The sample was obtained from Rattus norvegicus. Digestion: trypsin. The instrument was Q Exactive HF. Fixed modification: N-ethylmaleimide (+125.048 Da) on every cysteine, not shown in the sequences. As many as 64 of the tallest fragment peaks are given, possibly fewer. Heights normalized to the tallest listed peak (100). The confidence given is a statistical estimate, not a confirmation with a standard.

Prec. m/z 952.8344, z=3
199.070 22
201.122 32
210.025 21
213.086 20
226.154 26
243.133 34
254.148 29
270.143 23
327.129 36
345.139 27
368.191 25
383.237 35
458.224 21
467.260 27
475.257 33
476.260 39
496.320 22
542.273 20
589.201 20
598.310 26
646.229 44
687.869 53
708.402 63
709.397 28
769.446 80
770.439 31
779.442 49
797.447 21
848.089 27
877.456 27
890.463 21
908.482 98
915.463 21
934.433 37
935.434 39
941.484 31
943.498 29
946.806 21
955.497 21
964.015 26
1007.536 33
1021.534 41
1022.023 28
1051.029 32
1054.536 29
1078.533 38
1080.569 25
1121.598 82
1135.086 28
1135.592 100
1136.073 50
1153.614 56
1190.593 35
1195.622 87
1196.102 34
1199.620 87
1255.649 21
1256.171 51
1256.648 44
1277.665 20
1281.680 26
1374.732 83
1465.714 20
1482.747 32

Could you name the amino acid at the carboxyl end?
That is lysine (K).

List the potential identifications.
LEGEIKVPDVDISSPGVNVEAPDIHVK (confidence 0.99)

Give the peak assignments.
908.48 (y8) | 1195.62 (b11) | 1374.73 (y13) | 1121.60 (y10) | 769.45 (b7) | 708.40 (y6) | 687.87 (y13²⁺) | 779.44 (y7) | 383.24 (y3) | 243.13 (b2) | 1007.54 (y9) | 1482.75 (b14) | 254.15 (int PGV) | 467.26 (int PGVNV) | 598.31 (b11²⁺) | 368.19 (int PGVN) | 496.32 (y4) | 890.46 (y8-H2O) | 1277.67 (y12) | 1465.71 (b14-NH3) | 542.27 (b5)